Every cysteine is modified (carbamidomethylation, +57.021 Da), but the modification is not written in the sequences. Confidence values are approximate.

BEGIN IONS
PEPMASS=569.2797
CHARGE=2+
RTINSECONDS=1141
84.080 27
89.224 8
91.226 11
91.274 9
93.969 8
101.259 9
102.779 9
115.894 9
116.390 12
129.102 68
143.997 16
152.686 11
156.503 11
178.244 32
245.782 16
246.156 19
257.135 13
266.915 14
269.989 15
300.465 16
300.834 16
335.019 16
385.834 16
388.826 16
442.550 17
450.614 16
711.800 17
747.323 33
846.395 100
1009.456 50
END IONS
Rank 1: KYVEENEAR
Confidence: 99%
Close rivals: nothing close
Modifications: none | Theoretical neutral mass: 1136.5462 Da | Bond coverage: 4 of 8 | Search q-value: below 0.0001 | Measured neutral mass: 1136.545 Da | Residues the ladder does not order: E4-E7, A8-R9
Ion assignments: {"84.08": "immonium K-17", "246.16": "y2", "747.32": "y6", "846.40": "y7", "1009.46": "y8"}

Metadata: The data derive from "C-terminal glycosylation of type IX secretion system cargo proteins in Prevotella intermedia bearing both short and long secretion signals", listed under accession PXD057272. Sample species: Prevotella intermedia ATCC 25611 = DSM 20706. Recorded for this sample: strain: ATCC 25611; medium: brain-heart infusion and tryptic soy broth with hemin, vitamin K and cysteine; time: 24 h growth. Digestion: trypsin. Note that the instrument was Orbitrap Fusion Lumos.